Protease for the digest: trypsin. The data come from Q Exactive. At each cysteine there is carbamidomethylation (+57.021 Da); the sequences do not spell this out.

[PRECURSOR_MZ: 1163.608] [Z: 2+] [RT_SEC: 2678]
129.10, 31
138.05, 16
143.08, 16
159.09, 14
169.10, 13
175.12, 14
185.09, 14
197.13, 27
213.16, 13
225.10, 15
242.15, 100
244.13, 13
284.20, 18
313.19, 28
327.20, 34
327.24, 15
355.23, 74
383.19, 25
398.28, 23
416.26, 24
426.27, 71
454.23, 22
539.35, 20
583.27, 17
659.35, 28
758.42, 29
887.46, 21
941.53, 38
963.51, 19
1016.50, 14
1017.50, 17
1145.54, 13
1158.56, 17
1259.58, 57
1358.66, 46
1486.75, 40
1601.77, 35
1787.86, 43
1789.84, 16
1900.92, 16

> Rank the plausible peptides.
AAVLALWDKVNEEEVGGEALGR, probability 0.99

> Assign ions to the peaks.
ion	m/z
y1	175.12
y4	416.26
y7	659.35
y8	758.42
y9	887.46
y10	1016.50
y11	1145.54
y12	1259.58
y13	1358.66
y14	1486.75
y15	1601.77
y16	1787.86
b2	143.08
b3	242.15
b4	355.23
b5	426.27
b6	539.35
a4	327.24
a5	398.28
VL internal	213.16
DK internal	244.13
AVL internal	284.20
imm W	159.09
y10 isotope	1017.50

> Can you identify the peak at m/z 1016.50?
m/z 1016.50 is y10: the last 10 residues (EEVGGEALGR), charge 1+.

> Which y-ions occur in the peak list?
y1, y4, y7, y8, y9, y10, y11, y12, y13, y14, y15 and y16.

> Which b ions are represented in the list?
b2, b3, b4, b5 and b6.